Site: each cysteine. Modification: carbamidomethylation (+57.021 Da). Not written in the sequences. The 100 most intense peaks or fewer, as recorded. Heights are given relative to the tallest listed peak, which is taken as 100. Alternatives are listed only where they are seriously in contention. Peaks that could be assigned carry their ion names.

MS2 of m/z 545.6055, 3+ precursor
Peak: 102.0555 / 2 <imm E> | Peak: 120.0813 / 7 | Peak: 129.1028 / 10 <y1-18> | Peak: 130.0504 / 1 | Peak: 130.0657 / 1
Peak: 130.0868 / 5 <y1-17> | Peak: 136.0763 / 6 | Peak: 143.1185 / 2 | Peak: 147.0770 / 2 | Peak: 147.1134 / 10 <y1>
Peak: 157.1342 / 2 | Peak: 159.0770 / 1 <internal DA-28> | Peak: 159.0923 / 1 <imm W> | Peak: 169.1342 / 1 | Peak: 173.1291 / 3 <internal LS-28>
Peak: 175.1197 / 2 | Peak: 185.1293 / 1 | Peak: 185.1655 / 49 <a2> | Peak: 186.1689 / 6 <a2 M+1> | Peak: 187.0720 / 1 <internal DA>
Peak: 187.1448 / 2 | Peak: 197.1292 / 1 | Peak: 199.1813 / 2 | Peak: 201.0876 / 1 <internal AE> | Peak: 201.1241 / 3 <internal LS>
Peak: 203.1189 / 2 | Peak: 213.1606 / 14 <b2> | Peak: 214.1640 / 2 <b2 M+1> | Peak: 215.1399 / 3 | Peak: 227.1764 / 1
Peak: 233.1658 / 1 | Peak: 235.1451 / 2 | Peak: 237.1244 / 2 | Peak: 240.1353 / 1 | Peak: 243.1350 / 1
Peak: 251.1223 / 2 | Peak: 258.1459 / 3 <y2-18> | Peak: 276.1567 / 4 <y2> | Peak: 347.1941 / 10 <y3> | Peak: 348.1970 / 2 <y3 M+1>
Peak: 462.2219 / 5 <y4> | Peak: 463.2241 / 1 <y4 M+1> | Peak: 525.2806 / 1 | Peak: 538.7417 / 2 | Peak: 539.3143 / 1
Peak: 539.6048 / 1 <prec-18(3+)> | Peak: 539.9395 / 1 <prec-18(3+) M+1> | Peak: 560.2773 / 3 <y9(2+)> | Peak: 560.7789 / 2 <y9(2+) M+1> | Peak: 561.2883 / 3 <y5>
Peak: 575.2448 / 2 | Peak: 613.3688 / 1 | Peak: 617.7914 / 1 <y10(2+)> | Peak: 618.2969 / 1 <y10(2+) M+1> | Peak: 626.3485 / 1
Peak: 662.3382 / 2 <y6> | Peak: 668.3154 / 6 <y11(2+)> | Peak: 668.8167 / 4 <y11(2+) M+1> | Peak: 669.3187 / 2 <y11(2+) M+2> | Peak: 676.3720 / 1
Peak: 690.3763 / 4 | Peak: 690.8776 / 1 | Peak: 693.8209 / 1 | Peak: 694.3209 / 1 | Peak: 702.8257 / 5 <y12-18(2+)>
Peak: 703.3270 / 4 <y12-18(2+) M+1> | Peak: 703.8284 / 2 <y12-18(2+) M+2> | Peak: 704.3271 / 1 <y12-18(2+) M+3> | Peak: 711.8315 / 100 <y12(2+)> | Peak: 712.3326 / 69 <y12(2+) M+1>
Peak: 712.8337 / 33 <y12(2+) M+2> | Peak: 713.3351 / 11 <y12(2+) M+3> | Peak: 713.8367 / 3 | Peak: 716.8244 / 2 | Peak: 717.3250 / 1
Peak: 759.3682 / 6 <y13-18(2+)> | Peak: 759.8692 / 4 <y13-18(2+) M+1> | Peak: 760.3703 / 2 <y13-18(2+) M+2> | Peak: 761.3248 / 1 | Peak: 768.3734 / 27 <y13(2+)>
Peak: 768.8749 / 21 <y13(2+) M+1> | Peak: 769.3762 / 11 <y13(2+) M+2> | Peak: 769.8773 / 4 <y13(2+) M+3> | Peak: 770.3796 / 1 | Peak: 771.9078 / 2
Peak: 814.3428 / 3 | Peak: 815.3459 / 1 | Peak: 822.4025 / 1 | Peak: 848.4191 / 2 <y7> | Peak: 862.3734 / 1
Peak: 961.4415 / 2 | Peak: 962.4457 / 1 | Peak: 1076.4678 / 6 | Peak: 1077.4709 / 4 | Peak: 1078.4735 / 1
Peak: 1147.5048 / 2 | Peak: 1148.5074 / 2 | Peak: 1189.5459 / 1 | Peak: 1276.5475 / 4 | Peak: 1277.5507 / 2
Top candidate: VLSTDRDWTVDAEK (prob. 0.99)
Monoisotopic mass: 1633.7948 Da
Error: -0.1 ppm
Intensity explained: 81%
Cleavages seen: 12 of 13

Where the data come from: Sample details: organism: mouse cecal microbiota; treatment: 100% U-13C glucose labelling; medium: deoxygenated M9 medium with 0.3 g/L sodium thioglycolate; setting: anaerobic incubation. The enzyme used for digestion was trypsin. For these measurements the instrument was Orbitrap Fusion Lumos and fragmentation was done by HCD.